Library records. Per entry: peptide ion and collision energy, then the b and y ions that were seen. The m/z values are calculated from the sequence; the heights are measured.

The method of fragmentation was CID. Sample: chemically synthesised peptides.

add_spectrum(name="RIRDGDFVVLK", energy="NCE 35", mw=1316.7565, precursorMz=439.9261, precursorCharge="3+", peaks=[(271.164, 100, "b4++"), (586.333, 60, "b10++"), (529.791, 34, "b9++"), (777.451, 28, "y7+"), (357.188, 16, "b6++"), (480.257, 16, "b8++"), (430.722, 15, "b7++"), (213.650, 7, "b3++"), (147.113, 5, "y1+"), (605.402, 5, "y5+"), (260.197, 4, "y2+"), (426.294, 4, "b3+"), (270.192, 2, "b2+"), (359.265, 2, "y3+"), (541.320, 2, "b4+"), (458.334, 1, "y4+"), (581.335, 1, "y10++")])

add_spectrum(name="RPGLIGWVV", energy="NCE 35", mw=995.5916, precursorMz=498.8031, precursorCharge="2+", peaks=[(440.264, 100, "b8++"), (390.729, 28, "b7++"), (780.452, 28, "b7+"), (879.520, 22, "b8+"), (217.155, 8, "y2+"), (537.351, 5, "b5+"), (424.267, 4, "b4+"), (254.161, 3, "b2+"), (460.255, 2, "y4+"), (573.340, 2, "y5+"), (594.372, 2, "b6+"), (403.234, 1, "y3+"), (743.445, 1, "y7+")])

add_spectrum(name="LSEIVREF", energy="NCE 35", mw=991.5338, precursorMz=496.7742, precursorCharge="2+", peaks=[(550.298, 100, "y4+"), (792.425, 76, "y6+"), (663.382, 58, "y5+"), (451.230, 53, "y3+"), (443.250, 33, "b4+"), (330.166, 28, "b3+"), (201.123, 26, "b2+"), (827.462, 23, "b7+"), (698.420, 19, "b6+"), (879.457, 19, "y7+"), (542.318, 14, "b5+"), (166.086, 11, "y1+"), (414.235, 11, "b7++"), (396.716, 8, "y6++"), (295.129, 5, "y2+"), (440.232, 5, "y7++"), (332.195, 1, "y5++"), (349.713, 1, "b6++")])

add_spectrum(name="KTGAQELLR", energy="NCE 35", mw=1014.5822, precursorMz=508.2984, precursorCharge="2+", peaks=[(887.495, 100, "y8+"), (786.447, 56, "y7+"), (486.267, 18, "b5+"), (658.388, 17, "y5+"), (615.310, 13, "b6+"), (401.287, 11, "y3+"), (444.251, 10, "y8++"), (530.330, 7, "y4+"), (841.478, 7, "b8+"), (230.150, 5, "b2+"), (729.425, 5, "y6+"), (175.119, 4, "y1+"), (421.243, 4, "b8++"), (728.394, 4, "b7+"), (243.637, 3, "b5++"), (288.203, 3, "y2+"), (358.208, 2, "b4+"), (393.727, 2, "y7++")])